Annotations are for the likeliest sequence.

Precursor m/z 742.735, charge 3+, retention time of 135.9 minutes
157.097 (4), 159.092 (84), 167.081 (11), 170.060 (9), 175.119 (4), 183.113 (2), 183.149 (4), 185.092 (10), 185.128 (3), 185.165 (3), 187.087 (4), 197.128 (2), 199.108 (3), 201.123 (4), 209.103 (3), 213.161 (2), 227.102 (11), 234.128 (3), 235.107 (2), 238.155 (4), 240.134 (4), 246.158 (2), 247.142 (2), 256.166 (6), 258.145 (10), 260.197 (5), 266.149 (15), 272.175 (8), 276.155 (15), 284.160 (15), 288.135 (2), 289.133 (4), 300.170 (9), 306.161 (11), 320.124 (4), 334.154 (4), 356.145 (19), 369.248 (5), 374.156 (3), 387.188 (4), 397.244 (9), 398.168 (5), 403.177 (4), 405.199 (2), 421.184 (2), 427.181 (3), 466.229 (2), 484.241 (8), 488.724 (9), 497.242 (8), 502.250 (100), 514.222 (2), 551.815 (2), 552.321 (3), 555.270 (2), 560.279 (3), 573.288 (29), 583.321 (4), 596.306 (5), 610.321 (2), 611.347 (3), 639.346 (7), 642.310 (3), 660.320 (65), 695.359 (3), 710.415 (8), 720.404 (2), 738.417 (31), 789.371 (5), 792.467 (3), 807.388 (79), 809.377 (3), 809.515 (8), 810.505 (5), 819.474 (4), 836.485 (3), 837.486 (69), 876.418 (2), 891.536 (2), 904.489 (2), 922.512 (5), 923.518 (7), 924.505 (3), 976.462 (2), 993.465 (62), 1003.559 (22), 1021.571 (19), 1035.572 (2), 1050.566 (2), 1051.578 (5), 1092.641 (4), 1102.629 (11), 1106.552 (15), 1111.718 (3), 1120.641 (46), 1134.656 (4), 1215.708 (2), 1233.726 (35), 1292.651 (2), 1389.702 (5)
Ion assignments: 157.097 (internal-PS-CO); 159.092 (imm. W); 167.081 (internal-PS-H2O); 183.113 (internal-LS-H2O); 185.092 (internal-PS); 185.165 (internal-VI-CO); 197.128 (internal-VP); 199.108 (internal-PE-CO); 201.123 (internal-LS); 213.161 (internal-VI); 227.102 (internal-PE); 235.107 (internal-FS); 247.142 (internal-FV); 258.145 (y2-H2O); 266.149 (internal-VPS-H2O); 272.175 (internal-IW-CO); 276.155 (y2); 284.160 (internal-VPS); 300.170 (internal-IW); 306.161 (internal-WF-CO); 334.154 (internal-WF); 356.145 (internal-PEE); 387.188 (y3-H2O); 397.244 (internal-PSVI); 398.168 (internal-SYF); 403.177 (internal-WFS-H2O); 405.199 (y3); 421.184 (internal-WFS); 427.181 (internal-APEE); 484.241 (y4-H2O); 488.724 (y8-NH3^2); 497.242 (y8^2); 502.250 (y4); 551.815 (b10-H2O^2); 552.321 (b10-H2O^2+i); 573.288 (y5); 583.321 (internal-PSVIW); 639.346 (b5); 642.310 (y6-H2O); 660.320 (y6); 695.359 (y12^2); 720.404 (b6-H2O); 738.417 (b6); 789.371 (y7-H2O); 807.388 (y7); 819.474 (b7-H2O); 837.486 (b7); 993.465 (y8); 1003.559 (b9-H2O); 1021.571 (b9); 1092.641 (a10); 1102.629 (b10-H2O); 1106.552 (y9); 1120.641 (b10); 1215.708 (b11-H2O); 1233.726 (b11); 1292.651 (y11); 1389.702 (y12)
Possible peptides:
  KLSYFVVPSVIWFSAPEEK, high, 99%
Modifications: none
Chemical formula: C109H160N22O28
Theoretical neutral mass: 2225.1772 Da
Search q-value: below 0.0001
Residues whose order the peaks leave open: K1-F5, E18-K19

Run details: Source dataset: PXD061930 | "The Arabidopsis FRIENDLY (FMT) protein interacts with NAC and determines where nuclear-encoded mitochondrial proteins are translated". The sample was sourced from Arabidopsis thaliana. Protease used: trypsin. Data acquired on Q Exactive Plus.